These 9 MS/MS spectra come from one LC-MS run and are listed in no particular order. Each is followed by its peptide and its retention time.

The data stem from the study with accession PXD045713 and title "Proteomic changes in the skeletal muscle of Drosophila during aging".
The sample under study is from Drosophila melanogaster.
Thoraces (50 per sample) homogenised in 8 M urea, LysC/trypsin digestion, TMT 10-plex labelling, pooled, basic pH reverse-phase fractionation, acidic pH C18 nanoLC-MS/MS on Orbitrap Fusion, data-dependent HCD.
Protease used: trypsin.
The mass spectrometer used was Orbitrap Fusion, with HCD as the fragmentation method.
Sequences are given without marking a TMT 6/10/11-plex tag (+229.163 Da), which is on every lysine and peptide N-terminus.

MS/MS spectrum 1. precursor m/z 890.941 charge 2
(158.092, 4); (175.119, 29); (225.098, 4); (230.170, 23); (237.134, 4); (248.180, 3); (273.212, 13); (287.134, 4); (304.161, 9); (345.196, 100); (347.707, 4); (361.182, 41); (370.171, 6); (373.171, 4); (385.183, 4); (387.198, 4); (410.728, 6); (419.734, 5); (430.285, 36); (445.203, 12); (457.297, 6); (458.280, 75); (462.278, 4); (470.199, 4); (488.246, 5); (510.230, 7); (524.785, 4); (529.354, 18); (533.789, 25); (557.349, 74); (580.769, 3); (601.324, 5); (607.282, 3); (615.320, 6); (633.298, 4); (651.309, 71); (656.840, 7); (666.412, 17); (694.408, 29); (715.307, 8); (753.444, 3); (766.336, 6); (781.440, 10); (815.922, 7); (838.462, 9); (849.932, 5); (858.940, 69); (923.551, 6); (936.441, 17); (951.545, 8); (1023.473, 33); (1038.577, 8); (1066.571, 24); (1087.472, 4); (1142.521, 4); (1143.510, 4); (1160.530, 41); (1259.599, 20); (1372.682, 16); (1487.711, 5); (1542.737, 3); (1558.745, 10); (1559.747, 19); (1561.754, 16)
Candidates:
- DIVHSGLDYTM[+15.9949]ER (confidence 99%)
Peaks accounted for: 175.119 y1+; 304.161 y2+; 715.307 y5+; 1087.472 y9+; 345.196 b1+; 458.280 b2+; 557.349 b3+; 694.408 b4+; 781.440 b5+; 838.462 b6+; 419.734 b6++; 951.545 b7+; 1066.571 b8+; 533.789 b8++; 615.320 b9++; 158.092 y1-NH3+; 287.134 y2-NH3+; 387.198 y3-CH4SO+; 488.246 y4-CH4SO+; 651.309 y5-CH4SO+; 766.336 y6-CH4SO+; 936.441 y8-CH4SO+; 1023.473 y9-CH4SO+; 1160.530 y10-CH4SO+; 1259.599 y11-CH4SO+; 1372.682 y12-CH4SO+; 410.728 b6-H2O++; 524.785 b8-H2O++; 656.840 b10-H2O++; 430.285 a2+; 529.354 a3+; 666.412 a4+; 753.444 a5+; 923.551 a7+; 1038.577 a8+; 858.940 p-CH4SO++; 225.098 internal HS; 237.134 internal VH; 373.171 internal SGLD; 230.170 intact tag
Eluted at 42.5 min

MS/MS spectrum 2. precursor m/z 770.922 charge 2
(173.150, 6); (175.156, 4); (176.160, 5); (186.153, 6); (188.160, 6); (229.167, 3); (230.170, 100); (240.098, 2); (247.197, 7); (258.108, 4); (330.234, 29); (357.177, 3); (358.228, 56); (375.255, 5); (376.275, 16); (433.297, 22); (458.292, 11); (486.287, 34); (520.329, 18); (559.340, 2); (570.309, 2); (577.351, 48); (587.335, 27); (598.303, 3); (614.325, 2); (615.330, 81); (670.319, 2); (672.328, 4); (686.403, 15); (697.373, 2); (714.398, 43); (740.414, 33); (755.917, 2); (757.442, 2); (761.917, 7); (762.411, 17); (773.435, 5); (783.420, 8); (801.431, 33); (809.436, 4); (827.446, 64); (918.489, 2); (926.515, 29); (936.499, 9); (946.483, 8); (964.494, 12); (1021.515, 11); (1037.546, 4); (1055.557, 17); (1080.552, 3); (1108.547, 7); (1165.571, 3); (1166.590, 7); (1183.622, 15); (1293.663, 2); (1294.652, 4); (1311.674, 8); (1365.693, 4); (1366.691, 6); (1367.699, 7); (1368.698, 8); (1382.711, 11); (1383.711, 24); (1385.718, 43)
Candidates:
- QQEVSYGSGK (confidence 99%)
Peaks accounted for: 376.275 y1+; 433.297 y2+; 520.329 y3+; 577.351 y4+; 740.414 y5+; 827.446 y6+; 926.515 y7+; 1055.557 y8+; 1183.622 y9+; 358.228 b1+; 486.287 b2+; 615.330 b3+; 714.398 b4+; 801.431 b5+; 964.494 b6+; 1021.515 b7+; 1108.547 b8+; 1165.571 b9+; 559.340 y4-H2O+; 809.436 y6-H2O+; 1037.546 y8-H2O+; 1166.590 y9-NH3+; 598.303 b3-NH3+; 697.373 b4-NH3+; 783.420 b5-H2O+; 946.483 b6-H2O+; 330.234 a1+; 458.292 a2+; 587.335 a3+; 686.403 a4+; 773.435 a5+; 936.499 a6+; 1080.552 a8+; 761.917 p-H2O++; 762.411 p-NH3++; 240.098 internal QE-H2O; 258.108 internal QE; 357.177 internal QEV; 230.170 intact tag
Eluted at 30.9 min

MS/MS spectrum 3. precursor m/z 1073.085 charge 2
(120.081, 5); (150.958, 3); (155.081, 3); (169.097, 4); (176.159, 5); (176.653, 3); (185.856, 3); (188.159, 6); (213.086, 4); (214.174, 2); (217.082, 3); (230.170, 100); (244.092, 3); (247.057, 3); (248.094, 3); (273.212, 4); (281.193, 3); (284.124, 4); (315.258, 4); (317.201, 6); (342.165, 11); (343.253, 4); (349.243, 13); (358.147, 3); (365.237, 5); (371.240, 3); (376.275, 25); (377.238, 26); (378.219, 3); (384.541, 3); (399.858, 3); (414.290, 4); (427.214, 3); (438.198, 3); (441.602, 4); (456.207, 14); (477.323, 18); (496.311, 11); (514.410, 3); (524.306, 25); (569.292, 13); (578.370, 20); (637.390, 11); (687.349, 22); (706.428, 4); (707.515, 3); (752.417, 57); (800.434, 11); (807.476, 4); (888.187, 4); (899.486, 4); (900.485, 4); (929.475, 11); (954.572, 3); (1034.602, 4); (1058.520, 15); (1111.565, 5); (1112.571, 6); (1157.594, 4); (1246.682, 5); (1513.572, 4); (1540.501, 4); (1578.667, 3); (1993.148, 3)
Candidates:
- FFIDFPDINTQTTK (confidence 99%)
Peaks accounted for: 376.275 y1+; 477.323 y2+; 578.370 y3+; 706.428 y4+; 807.476 y5+; 1034.602 y7+; 1246.682 y9+; 377.238 b1+; 524.306 b2+; 637.390 b3+; 752.417 b4+; 899.486 b5+; 1111.565 b7+; 349.243 a1+; 496.311 a2+; 213.086 internal PD; 120.081 imm F; 230.170 intact tag; 900.485 b5+ iso1; 1112.571 b7+ iso1
Eluted at 130.8 min

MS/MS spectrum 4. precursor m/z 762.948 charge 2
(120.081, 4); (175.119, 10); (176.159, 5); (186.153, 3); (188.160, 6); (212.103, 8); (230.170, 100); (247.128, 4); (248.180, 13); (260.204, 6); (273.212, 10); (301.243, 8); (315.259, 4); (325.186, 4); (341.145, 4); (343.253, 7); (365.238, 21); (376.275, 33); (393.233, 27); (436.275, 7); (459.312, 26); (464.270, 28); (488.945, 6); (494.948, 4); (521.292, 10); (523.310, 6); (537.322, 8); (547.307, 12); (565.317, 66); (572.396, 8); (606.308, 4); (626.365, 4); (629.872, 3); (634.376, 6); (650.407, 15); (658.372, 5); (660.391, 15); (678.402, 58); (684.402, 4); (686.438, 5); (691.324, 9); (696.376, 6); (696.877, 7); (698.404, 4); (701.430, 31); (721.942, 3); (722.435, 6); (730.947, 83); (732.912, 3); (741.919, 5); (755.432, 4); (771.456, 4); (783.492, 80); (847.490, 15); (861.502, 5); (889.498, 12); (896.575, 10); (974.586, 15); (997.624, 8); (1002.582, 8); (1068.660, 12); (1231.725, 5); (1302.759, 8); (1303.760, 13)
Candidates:
- YATLPNIM[+15.9949]K (confidence 99%)
Peaks accounted for: 376.275 y1+; 523.310 y2+; 847.490 y5+; 393.233 b1+; 464.270 b2+; 565.317 b3+; 678.402 b4+; 889.498 b6+; 1002.582 b7+; 459.312 y2-CH4SO+; 572.396 y3-CH4SO+; 686.438 y4-CH4SO+; 783.492 y5-CH4SO+; 896.575 y6-CH4SO+; 997.624 y7-CH4SO+; 1068.660 y8-CH4SO+; 547.307 b3-H2O+; 660.391 b4-H2O+; 365.238 a1+; 436.275 a2+; 537.322 a3+; 650.407 a4+; 861.502 a6+; 974.586 a7+; 730.947 p-CH4SO++; 325.186 internal LPN; 230.170 intact tag
Eluted at 79.0 min

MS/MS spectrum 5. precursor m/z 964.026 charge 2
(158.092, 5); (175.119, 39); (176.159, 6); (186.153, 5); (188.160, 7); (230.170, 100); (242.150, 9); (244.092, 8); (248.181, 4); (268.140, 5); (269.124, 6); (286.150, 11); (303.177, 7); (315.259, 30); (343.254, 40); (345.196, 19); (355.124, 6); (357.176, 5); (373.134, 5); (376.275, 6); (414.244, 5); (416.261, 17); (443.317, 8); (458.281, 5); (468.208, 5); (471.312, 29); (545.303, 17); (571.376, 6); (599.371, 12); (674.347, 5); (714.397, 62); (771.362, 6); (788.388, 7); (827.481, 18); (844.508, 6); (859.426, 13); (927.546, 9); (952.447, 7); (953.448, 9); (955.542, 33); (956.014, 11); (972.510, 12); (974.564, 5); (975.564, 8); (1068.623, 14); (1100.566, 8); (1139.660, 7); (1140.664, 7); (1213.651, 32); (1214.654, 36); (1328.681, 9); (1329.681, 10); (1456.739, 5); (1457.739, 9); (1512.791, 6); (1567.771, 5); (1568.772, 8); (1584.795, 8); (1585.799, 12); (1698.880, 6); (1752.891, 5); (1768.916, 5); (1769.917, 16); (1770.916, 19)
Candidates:
- LQQDLQLANEEIQR (confidence 99%)
Peaks accounted for: 175.119 y1+; 303.177 y2+; 416.261 y3+; 545.303 y4+; 674.347 y5+; 788.388 y6+; 859.426 y7+; 972.510 y8+; 1100.566 y9+; 1213.651 y10+; 1328.681 y11+; 1456.739 y12+; 1584.795 y13+; 343.254 b1+; 471.312 b2+; 599.371 b3+; 714.397 b4+; 827.481 b5+; 955.542 b6+; 1068.623 b7+; 1139.660 b8+; 158.092 y1-NH3+; 286.150 y2-NH3+; 771.362 y6-NH3+; 1567.771 y13-NH3+; 315.259 a1+; 443.317 a2+; 571.376 a3+; 927.546 a6+; 242.150 internal LQ; 244.092 internal QD; 355.124 internal NEE-H2O; 357.176 internal QDL; 373.134 internal NEE; 230.170 intact tag; 1140.664 b8+ iso1; 1214.654 y10+ iso1; 1329.681 y11+ iso1; 1568.772 y13-NH3+ iso1; 1585.799 y13+ iso1
Eluted at 78.8 min

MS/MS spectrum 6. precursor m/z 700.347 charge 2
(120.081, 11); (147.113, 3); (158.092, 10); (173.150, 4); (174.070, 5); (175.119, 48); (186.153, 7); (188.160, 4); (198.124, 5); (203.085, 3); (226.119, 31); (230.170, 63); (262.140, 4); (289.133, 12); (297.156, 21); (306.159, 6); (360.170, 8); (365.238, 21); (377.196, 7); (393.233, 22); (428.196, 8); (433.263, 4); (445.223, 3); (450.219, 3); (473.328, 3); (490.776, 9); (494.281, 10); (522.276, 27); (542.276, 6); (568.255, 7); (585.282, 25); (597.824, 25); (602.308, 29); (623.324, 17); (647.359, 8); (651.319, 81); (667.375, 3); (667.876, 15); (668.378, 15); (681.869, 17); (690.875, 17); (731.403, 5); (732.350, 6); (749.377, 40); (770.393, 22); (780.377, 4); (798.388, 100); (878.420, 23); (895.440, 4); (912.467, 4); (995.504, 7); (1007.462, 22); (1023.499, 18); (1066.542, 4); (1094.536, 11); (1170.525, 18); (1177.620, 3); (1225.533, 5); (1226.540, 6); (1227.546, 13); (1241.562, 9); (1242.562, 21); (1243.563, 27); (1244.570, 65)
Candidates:
- YEEFPQAMR (confidence 99%)
Peaks accounted for: 175.119 y1+; 306.159 y2+; 377.196 y3+; 602.308 y5+; 749.377 y6+; 878.420 y7+; 1007.462 y8+; 393.233 b1+; 522.276 b2+; 651.319 b3+; 798.388 b4+; 895.440 b5+; 1023.499 b6+; 1094.536 b7+; 158.092 y1-NH3+; 289.133 y2-NH3+; 360.170 y3-NH3+; 585.282 y5-NH3+; 732.350 y6-NH3+; 780.377 b4-H2O+; 365.238 a1+; 494.281 a2+; 623.324 a3+; 770.393 a4+; 995.504 a6+; 1066.542 a7+; 198.124 internal PQ-CO; 203.085 internal AM; 226.119 internal PQ; 297.156 internal PQA; 428.196 internal PQAM; 120.081 imm F; 230.170 intact tag
Eluted at 50.8 min

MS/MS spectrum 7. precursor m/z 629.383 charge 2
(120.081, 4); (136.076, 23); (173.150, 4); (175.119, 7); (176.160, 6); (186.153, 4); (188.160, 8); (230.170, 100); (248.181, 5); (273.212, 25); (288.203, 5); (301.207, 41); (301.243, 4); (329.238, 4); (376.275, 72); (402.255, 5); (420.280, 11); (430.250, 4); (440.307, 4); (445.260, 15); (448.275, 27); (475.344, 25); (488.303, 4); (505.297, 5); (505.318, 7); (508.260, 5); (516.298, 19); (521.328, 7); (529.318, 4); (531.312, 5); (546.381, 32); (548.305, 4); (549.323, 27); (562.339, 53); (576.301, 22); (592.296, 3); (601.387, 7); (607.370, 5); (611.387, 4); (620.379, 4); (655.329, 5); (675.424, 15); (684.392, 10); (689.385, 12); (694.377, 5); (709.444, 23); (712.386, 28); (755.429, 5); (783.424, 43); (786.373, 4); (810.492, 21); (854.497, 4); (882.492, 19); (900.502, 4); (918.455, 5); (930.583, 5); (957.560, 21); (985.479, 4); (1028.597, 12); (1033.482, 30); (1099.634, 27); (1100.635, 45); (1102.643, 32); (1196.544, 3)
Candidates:
- AFTYAVK (confidence 99%)
Peaks accounted for: 376.275 y1+; 475.344 y2+; 546.381 y3+; 709.444 y4+; 810.492 y5+; 957.560 y6+; 301.207 b1+; 448.275 b2+; 549.323 b3+; 712.386 b4+; 783.424 b5+; 882.492 b6+; 531.312 b3-H2O+; 694.377 b4-H2O+; 273.212 a1+; 420.280 a2+; 521.328 a3+; 684.392 a4+; 755.429 a5+; 854.497 a6+; 620.379 p-H2O++; 120.081 imm F; 136.076 imm Y; 230.170 intact tag
Eluted at 60.5 min

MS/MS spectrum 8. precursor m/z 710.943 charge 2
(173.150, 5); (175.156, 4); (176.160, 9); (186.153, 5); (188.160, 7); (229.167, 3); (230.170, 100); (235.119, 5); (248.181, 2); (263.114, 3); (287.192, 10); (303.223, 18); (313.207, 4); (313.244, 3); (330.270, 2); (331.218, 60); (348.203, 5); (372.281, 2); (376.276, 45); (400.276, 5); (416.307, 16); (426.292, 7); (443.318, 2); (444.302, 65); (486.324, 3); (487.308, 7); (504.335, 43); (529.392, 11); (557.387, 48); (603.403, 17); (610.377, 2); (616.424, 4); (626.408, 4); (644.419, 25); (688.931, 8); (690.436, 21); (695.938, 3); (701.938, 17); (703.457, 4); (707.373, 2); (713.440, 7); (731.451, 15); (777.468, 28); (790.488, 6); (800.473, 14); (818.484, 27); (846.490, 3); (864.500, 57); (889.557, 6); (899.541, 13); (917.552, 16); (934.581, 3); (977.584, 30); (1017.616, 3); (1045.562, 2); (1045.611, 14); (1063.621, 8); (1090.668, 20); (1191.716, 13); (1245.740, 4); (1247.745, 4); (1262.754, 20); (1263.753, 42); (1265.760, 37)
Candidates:
- TLLSSSVQK (confidence 99%)
Peaks accounted for: 376.276 y1+; 504.335 y2+; 603.403 y3+; 690.436 y4+; 777.468 y5+; 864.500 y6+; 977.584 y7+; 1090.668 y8+; 331.218 b1+; 444.302 b2+; 557.387 b3+; 644.419 b4+; 731.451 b5+; 818.484 b6+; 917.552 b7+; 1045.611 b8+; 486.324 y2-H2O+; 487.308 y2-NH3+; 846.490 y6-H2O+; 426.292 b2-H2O+; 626.408 b4-H2O+; 713.440 b5-H2O+; 800.473 b6-H2O+; 899.541 b7-H2O+; 303.223 a1+; 416.307 a2+; 529.392 a3+; 616.424 a4+; 703.457 a5+; 790.488 a6+; 889.557 a7+; 1017.616 a8+; 701.938 p-H2O++; 230.170 intact tag
Eluted at 55.0 min

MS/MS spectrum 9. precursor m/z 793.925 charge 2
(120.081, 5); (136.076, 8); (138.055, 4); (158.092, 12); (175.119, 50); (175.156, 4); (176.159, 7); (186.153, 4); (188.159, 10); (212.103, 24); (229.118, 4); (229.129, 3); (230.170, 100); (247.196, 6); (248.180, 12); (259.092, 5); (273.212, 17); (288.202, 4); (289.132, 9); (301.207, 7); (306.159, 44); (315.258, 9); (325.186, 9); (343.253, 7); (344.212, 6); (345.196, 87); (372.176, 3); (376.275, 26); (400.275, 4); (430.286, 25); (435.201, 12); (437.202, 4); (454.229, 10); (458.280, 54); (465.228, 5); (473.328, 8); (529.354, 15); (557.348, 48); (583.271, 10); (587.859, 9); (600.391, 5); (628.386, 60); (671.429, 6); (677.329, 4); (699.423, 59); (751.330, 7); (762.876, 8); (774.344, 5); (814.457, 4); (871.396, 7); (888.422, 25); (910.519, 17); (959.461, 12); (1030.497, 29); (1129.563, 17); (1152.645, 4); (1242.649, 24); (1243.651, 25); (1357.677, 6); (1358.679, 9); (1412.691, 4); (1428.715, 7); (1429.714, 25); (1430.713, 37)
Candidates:
- DLVAAPNLEEMR (confidence 99%)
Peaks accounted for: 175.119 y1+; 306.159 y2+; 435.201 y3+; 677.329 y5+; 888.422 y7+; 959.461 y8+; 1030.497 y9+; 1129.563 y10+; 1242.649 y11+; 345.196 b1+; 458.280 b2+; 557.348 b3+; 628.386 b4+; 699.423 b5+; 910.519 b7+; 1152.645 b9+; 158.092 y1-NH3+; 289.132 y2-NH3+; 774.344 y6-NH3+; 871.396 y7-NH3+; 430.286 a2+; 529.354 a3+; 600.391 a4+; 671.429 a5+; 212.103 internal PN; 259.092 internal EE; 325.186 internal PNL; 372.176 internal LEE; 454.229 internal PNLE; 583.271 internal PNLEE; 230.170 intact tag; 1243.651 y11+ iso1
Eluted at 73.6 min